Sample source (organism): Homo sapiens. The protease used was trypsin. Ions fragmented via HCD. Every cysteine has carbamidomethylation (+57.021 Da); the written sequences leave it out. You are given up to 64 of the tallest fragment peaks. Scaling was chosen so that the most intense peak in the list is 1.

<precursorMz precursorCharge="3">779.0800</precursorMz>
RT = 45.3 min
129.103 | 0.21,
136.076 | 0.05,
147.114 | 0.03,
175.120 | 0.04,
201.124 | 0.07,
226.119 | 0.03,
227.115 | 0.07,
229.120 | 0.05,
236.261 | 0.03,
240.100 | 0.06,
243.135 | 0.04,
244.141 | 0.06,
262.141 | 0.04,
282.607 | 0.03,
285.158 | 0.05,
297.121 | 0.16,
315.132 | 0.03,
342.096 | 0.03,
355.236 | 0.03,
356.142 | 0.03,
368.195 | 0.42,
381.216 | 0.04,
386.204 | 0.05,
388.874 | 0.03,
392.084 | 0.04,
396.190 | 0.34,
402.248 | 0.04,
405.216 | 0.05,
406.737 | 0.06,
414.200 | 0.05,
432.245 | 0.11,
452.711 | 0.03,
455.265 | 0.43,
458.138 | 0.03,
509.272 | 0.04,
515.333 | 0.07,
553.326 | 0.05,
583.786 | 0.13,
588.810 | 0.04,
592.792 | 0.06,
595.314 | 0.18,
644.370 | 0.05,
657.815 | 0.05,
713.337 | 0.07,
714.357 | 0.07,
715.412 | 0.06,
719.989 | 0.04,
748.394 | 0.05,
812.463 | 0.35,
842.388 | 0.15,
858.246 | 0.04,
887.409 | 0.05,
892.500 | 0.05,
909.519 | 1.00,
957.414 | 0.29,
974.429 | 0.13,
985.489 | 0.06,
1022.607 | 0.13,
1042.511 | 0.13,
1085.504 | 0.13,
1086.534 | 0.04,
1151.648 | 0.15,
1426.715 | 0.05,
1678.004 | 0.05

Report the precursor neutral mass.
Neutral mass: 2334.218 Da; formula: (m/z − 1.00728) × 3.

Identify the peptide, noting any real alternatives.
SRWGPEEDKVELPPAELVQR, probability 99%

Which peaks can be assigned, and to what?
y_1 at 175.120; internal VE-28 at 201.124; b_2-17 at 227.115; internal VE at 229.120; internal EL at 243.135; b_2 at 244.141; y_3 at 402.248; y_7^2 at 406.737; y_8^2 at 455.265; y_4 at 515.333; b_10-18^2 at 583.786; b_10^2 at 592.792; y_5 at 644.370; b_6 at 713.337; y_6 at 715.412; y_7 at 812.463; b_7 at 842.388; y_8-17 at 892.500; y_8 at 909.519; b_8 at 957.414; y_9 at 1022.607; b_9 at 1085.504; y_10 at 1151.648; b_12 at 1426.715

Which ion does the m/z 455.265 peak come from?
The m/z 455.265 peak is y_8^2, meaning the last 8 residues (PPAELVQR), charge 2+.